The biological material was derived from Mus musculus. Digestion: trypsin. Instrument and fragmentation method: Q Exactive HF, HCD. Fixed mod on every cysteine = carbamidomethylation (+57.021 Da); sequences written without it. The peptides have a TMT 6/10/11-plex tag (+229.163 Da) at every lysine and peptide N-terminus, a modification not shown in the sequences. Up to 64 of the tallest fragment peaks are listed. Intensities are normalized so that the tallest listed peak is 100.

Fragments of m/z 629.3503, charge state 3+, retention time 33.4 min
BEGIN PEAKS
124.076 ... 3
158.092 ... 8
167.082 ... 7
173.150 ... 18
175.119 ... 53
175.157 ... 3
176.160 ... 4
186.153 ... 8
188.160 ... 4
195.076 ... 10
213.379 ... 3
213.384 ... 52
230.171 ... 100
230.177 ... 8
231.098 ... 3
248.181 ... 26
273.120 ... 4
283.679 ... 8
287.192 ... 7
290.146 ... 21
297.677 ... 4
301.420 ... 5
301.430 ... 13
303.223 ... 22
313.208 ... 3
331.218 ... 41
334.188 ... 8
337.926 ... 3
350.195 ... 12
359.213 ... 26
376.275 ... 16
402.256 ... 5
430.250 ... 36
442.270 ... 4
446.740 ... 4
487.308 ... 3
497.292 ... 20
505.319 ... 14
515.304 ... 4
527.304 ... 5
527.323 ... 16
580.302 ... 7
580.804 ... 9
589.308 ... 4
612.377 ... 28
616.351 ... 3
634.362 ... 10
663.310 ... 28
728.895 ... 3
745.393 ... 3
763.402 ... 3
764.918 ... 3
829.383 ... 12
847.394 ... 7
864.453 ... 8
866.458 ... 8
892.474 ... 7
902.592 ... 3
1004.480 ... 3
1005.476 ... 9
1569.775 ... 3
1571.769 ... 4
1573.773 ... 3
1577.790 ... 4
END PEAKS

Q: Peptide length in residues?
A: Its length is 12 residues.

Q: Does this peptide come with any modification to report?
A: Modifications to report: none.

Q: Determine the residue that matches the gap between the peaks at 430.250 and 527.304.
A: The gap is 97.054, which matches proline (P), residue mass 97.053.

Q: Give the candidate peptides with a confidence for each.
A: EAPPRELTEEEK, probability 99%

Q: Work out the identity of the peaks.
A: 376.275 -> y1+, 505.319 -> y2+, 634.362 -> y3+, 763.402 -> y4+, 864.453 -> y5+, 728.895 -> y10++, 359.213 -> b1+, 430.250 -> b2+, 527.304 -> b3+, 487.308 -> y2-H2O+, 616.351 -> y3-H2O+, 745.393 -> y4-H2O+, 892.474 -> b6-NH3+, 446.740 -> b6-NH3++, 331.218 -> a1+, 402.256 -> a2+, 230.171 -> whole tag

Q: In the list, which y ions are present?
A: y1, y2, y3, y4, y5 and y10.

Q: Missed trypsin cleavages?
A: The chain stayed uncut after R5, which makes 1.

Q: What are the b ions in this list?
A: b1, b2 and b3.

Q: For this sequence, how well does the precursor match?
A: The theoretical value, m/z 629.3472, yields a relative error of +4.9 ppm.